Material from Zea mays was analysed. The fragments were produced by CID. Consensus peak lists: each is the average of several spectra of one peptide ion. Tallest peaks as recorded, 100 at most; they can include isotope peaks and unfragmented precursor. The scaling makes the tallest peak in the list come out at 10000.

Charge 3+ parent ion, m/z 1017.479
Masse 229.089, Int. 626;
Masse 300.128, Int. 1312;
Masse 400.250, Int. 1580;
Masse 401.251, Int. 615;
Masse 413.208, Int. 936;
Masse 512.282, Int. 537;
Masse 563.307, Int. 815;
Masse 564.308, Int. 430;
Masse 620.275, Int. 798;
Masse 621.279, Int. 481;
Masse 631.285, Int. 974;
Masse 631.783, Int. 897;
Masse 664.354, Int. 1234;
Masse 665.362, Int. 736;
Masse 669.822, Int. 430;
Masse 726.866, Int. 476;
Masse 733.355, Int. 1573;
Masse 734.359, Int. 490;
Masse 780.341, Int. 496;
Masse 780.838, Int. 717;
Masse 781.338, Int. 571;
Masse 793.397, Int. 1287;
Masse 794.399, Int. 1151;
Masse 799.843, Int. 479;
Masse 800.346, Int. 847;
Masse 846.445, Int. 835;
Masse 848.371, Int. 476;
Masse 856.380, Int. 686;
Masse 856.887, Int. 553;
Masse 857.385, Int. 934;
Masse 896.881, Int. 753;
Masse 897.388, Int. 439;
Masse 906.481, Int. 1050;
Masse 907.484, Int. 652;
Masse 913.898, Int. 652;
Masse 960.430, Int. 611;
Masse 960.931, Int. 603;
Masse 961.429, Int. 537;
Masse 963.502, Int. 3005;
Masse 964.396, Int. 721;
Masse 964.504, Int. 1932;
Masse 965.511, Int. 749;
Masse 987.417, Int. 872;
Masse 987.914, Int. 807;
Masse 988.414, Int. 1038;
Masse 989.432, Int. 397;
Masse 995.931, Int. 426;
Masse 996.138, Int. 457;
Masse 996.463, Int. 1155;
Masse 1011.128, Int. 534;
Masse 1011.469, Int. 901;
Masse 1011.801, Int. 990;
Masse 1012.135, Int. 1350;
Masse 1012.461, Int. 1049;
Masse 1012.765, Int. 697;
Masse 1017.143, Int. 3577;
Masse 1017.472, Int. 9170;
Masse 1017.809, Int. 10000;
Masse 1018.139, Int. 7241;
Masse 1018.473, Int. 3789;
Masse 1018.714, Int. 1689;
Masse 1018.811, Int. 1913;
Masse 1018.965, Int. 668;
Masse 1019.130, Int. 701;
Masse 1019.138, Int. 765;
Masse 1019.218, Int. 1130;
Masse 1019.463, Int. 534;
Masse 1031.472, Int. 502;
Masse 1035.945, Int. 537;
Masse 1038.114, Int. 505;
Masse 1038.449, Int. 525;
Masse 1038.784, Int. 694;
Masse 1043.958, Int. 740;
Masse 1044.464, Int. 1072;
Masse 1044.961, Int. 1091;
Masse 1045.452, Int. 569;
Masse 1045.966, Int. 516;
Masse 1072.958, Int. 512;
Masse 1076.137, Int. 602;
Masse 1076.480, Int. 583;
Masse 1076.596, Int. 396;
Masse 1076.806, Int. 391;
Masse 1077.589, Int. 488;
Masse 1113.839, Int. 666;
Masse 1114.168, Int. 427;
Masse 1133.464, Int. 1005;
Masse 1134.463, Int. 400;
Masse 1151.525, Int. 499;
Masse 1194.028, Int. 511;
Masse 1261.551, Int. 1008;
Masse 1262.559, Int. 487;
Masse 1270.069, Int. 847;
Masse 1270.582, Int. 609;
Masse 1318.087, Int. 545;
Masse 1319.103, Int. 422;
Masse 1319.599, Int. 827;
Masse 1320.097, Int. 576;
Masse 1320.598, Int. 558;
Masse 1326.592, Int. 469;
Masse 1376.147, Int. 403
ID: NNAIVC[Carbamidomethyl]NIGHFDN[Deamidated]EIDM[Oxidation]LGLETYPGVK
Probability correct: 75%
Lower-ranked matches: NNAIVC[Carbamidomethyl]N[Deamidated]IGHFDNEIDM[Oxidation]LGLETYPGVK (prob. 25%)
The doubt is over which residue is modified.
Peak identities, taking the likeliest candidate: {"229.089": "b2", "300.128": "b3", "400.250": "y4", "401.251": "y4 M+1", "413.208": "b4", "512.282": "b5", "563.307": "y5", "564.308": "y5 M+1", "664.354": "y6", "665.362": "y6 M+1", "669.822": "y12++", "793.397": "y7", "794.399": "y7 M+1", "800.346": "b14++", "848.371": "b15-NH3++", "906.481": "y8", "907.484": "y8 M+1", "963.502": "y9", "964.504": "y9 M+1", "965.511": "y9 M+2", "996.138": "prec-CH4SO+++", "996.463": "prec-CH4SO+++ M+1", "1017.472": "prec+++", "1017.809": "prec+++ M+1", "1018.139": "prec+++ M+2", "1018.473": "prec+++ M+3", "1035.945": "b18-NH3++", "1044.464": "b18++", "1044.961": "b18++ M+1", "1045.452": "b18++ M+2", "1045.966": "b18++ M+3", "1072.958": "b19++", "1076.596": "y10", "1077.589": "y10 M+1", "1194.028": "b21++", "1261.551": "y22-NH3++", "1270.069": "y22++", "1270.582": "y22++ M+1", "1319.599": "y23++", "1320.097": "y23++ M+1", "1320.598": "y23++ M+2", "1376.147": "y24++"}